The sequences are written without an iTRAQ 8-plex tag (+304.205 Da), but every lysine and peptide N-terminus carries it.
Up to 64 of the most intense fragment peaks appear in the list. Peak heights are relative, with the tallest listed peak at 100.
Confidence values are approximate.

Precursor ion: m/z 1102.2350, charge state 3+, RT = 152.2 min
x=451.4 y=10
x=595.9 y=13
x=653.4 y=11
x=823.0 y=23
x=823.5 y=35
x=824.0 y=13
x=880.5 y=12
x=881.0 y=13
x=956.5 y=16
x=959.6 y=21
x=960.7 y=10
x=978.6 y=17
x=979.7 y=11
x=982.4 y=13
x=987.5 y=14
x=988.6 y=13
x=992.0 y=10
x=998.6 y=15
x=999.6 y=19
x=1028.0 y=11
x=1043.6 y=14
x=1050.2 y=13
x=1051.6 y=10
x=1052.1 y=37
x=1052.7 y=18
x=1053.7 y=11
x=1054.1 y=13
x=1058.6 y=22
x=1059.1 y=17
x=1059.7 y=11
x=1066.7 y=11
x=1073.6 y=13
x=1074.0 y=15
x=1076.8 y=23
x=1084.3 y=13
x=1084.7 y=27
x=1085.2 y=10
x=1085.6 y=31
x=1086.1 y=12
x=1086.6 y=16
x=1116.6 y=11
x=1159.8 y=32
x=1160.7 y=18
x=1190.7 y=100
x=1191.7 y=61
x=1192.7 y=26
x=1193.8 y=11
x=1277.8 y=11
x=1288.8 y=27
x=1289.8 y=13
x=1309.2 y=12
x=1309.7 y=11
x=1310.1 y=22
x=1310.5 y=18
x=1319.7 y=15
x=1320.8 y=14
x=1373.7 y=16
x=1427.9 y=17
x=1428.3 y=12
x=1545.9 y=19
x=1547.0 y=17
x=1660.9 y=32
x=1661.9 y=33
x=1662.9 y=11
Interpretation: VWGNVVTVEWADPVEEPDPEVMAK (confidence 0.90)
Modified residues: only the fixed ones; Calculated monoisotopic mass: 3303.6947 Da; Mass error: -3.5 ppm; Share of listed intensity explained: 46%; Bonds covered: 10 of 23; Neutral mass: 3303.683 Da; Residues whose order the peaks leave open: V1-V6, T7-V8, W10-A11, P13-E15, P17-D18, P19-V21, M22-A23
Peak assignments:
  1190.7 y8
  1191.7 y8 isotope
  1661.9 b12 isotope
  1159.8 b8
  1660.9 b12
  1288.8 b9
  823.0 y12^2+
  959.6 b6
  1545.9 b11
  1160.7 b8 isotope
  1547.0 b11 isotope
  1427.9 b23^2+
  978.6 y6
  1319.7 y9
  1320.8 y9 isotope
  1043.6 b7-NH3
  595.9 y8^2+
  1289.8 b9 isotope
  1073.6 y16^2+
  880.5 y13^2+
  979.7 y6 isotope
  653.4 y3
  451.4 y1
  960.7 b6 isotope

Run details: The sample comes from Rattus norvegicus. Recorded for this sample: strain: Sprague Dawley; material: primary neonatal cardiomyocytes; treatment: anti-Flag immunoprecipitation; medium: DMEM/F12 with 10% fetal bovine serum; mixed conditions: 3 Flag-MEF2A transfected and 3 non-transfected control IPs. Cleavage enzyme: trypsin. MS2 spectra: CID, acquired on Orbitrap Fusion. Fragment masses are of low resolution, good to about 0.5 m/z.